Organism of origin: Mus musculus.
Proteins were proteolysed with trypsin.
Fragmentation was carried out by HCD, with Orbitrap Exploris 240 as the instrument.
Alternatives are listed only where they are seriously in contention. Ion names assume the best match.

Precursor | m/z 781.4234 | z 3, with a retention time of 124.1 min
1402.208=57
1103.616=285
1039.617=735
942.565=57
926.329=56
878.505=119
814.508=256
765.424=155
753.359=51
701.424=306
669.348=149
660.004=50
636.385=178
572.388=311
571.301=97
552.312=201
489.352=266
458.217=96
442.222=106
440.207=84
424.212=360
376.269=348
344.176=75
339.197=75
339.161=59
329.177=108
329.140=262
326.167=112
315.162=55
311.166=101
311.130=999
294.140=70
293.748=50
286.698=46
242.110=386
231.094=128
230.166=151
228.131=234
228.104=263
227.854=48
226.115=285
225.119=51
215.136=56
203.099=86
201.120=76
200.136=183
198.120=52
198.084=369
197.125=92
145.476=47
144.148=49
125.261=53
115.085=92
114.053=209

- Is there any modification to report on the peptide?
  Yes, it is modified: acetylation on the N-terminus, oxidation on M16 and a TMT 6/10/11-plex tag on K18.

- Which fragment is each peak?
  376.27 y1 +K(+229.16); 489.35 y2 +L; 636.39 y3 +M(+15.99); 765.42 y4 +E; 878.51 y5 +L; 1103.62 y7 +PQ; 552.31 y7++; 114.05 b1 +(+42.01)-A; 242.11 b2 +Q; 329.14 b3 +S; 442.22 b4 +I; 669.35 b6 +NI; 572.39 y3-CH4SO; 701.42 y4-CH4SO; 814.51 y5-CH4SO; 942.57 y6-CH4SO; 1039.62 y7-CH4SO; 311.13 b3-H2O; 424.21 b4-H2O; 753.36 b7-NH3; 197.13 internal-IT-H2O; 198.12 internal-PQ-CO; 200.14 internal-IN-CO; 201.12 internal-SI; 203.10 internal-TE-CO; 215.14 internal-IT; 226.12 internal-PQ; 228.13 internal-IN; 231.09 internal-TE; 311.17 internal-QSI-H2O; 315.16 internal-SIN; 326.17 internal-ITE-H2O; 329.18 internal-QSI; 339.20 internal-LPQ; 344.18 internal-ITE; 458.22 internal-NITE; 230.17 tag ion

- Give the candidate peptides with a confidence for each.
  * (+42.01)-AQSINITELNLPQLEM(+15.99)LK(+229.16) (almost certain)

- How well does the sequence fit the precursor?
  Theory gives m/z 781.4328; the error is then -12.0 ppm.

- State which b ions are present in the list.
  b1, b2, b3, b4 and b6.